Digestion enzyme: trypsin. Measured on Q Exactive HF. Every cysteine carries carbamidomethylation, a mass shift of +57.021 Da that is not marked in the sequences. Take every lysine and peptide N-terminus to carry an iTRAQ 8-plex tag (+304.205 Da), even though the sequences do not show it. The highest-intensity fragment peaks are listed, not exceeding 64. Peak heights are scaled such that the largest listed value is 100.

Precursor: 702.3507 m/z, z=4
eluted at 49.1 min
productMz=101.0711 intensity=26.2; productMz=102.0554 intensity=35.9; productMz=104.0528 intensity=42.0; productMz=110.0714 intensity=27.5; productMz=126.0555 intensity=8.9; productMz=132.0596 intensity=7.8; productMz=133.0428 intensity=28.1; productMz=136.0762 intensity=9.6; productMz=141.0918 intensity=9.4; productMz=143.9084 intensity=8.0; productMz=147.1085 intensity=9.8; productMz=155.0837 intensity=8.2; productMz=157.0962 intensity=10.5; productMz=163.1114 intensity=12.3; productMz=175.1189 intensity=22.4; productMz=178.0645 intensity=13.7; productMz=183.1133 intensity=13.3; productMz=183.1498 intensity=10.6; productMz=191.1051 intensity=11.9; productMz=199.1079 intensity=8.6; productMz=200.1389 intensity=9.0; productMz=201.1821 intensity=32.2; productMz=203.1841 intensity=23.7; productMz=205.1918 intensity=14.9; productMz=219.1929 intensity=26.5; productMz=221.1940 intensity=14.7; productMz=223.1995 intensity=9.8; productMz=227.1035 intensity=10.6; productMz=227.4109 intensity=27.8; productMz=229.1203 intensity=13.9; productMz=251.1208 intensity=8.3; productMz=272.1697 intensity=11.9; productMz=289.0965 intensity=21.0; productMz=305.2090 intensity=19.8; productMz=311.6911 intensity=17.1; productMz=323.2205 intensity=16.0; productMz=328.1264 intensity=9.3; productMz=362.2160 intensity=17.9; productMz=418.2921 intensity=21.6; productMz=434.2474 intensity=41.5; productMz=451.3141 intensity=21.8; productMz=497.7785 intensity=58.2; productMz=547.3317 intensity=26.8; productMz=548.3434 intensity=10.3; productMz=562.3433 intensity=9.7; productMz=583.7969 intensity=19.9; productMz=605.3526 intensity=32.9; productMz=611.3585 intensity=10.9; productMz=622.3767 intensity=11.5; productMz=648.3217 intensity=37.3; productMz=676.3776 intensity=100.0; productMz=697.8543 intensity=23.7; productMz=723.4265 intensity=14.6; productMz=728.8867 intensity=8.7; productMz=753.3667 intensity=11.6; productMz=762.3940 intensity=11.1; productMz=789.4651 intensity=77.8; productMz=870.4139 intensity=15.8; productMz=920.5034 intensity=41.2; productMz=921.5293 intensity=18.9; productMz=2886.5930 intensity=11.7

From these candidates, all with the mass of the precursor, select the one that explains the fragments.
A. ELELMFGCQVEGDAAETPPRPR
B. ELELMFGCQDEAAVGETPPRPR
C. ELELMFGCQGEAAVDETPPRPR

A

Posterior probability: 99%
Assignments: imm. Q = 101.0711 | imm. E = 102.0554 | imm. M = 104.0528 | imm. C(cam) = 133.0428 | y1 = 175.1189 | int TP = 199.1079 | y2 = 272.1697 | int CQ = 289.0965 | y5^2 = 311.6911 | y6^2 = 362.2160 | b1 = 434.2474 | y9^2 = 497.7785 | b2 = 547.3317 | y11^2 = 583.7969 | y5-NH3 = 605.3526 | y5 = 622.3767 | y12^2 = 648.3217 | b3 = 676.3776 | y13^2 = 697.8543 | y6 = 723.4265 | y14-NH3^2 = 753.3667 | b4 = 789.4651 | y16^2 = 870.4139 | b5 = 920.5034